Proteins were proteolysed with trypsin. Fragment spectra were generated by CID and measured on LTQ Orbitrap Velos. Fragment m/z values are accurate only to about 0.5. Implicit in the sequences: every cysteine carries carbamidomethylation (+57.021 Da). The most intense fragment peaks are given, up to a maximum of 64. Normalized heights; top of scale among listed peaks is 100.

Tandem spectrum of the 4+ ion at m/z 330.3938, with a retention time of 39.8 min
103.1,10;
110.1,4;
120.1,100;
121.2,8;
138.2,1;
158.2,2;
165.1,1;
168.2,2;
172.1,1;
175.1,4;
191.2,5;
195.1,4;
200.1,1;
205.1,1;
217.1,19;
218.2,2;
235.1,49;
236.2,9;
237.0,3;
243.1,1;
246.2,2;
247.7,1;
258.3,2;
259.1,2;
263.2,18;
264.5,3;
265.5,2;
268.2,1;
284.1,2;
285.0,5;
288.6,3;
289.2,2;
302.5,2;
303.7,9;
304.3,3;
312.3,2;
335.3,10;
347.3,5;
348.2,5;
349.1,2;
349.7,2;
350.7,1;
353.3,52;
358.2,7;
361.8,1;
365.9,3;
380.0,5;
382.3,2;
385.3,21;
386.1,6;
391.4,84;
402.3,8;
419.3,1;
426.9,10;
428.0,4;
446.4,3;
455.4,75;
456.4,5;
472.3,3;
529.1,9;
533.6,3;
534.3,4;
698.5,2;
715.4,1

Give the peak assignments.
- y1 +R, 175.1
- y2 +C, 335.3
- y3 +H, 472.3
- y5^2+ +WG, 358.2
- y6^2+ +H, 426.9
- y7^2+ +G, 455.4
- y8^3+ +F, 353.3
- y9^3+ +D, 391.4
- b2 +FD, 263.2
- y1-NH3, 158.2
- a2, 235.1
- y8^2+ or y4, 529.1
- immonium H, 110.1
- immonium F, 120.1

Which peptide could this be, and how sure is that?
- FDFGHWGHCR	99%